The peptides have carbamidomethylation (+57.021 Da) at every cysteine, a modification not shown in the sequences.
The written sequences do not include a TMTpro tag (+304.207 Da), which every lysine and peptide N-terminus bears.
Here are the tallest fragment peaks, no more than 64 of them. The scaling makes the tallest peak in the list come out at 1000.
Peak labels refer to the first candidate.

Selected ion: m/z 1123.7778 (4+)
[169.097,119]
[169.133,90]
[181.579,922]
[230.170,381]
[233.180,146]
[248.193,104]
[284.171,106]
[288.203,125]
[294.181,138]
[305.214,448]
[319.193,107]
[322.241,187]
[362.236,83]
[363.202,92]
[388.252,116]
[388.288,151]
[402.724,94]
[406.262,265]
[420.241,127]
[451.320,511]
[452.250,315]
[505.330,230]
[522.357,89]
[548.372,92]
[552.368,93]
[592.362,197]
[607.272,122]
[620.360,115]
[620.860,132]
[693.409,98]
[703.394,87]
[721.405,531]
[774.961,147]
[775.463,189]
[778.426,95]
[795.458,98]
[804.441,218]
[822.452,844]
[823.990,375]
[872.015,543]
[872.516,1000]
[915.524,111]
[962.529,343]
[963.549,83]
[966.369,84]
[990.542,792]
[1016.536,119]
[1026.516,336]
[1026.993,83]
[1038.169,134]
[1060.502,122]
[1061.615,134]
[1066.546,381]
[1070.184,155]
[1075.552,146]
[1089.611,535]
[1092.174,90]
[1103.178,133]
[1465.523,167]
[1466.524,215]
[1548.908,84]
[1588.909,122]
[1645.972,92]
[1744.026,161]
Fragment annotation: y1 +K (451.320) | y2 +T (552.368) | y5 +PEH (915.524) | y8^2+ +APR (620.360) | y11 +PVI (1548.908) | y11^2+ (774.961) | y12 +P (1645.972) | y13^2+ +P (872.015) | y14^2+ +T[Phospho] (962.529) | b1 +T (406.262) | b2 +V (505.330) | b3 +S (592.362) | b4 +E (721.405) | b5 +T (822.452) | b7 +PA (990.542) | b8 +V (1089.611) | b4-H2O (703.394) | b5-H2O (804.441) | a4 (693.409) | a8 (1061.615) | int(VPP) (294.181) | cleaved tag (305.214) | y8^2+ 13C (620.860) | y11^2+ 13C (775.463) | y13^2+ 13C (872.516)
Proposed peptide: TVSETPAVPPVS[Phospho]EDEDDDDDAT[Phospho]PPPVIAPRPEHTK
Probability: 90%
Elemental formula: C175[13C]14H299N43[15N]4O74P2
Calculated mass: 4491.0905 Da
Intensity explained: 54%
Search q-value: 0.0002
Protein's organism: Mus musculus
Precursor neutral mass: 4491.082 Da
Residues the ladder does not order: P6-A7, P9-A21, P25-I27, A28-R30, P31-H33

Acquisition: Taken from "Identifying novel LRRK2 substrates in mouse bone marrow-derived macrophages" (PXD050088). Sample origin: Mus musculus. For digestion, trypsin was used. Instrument: Orbitrap Eclipse; fragmentation: HCD.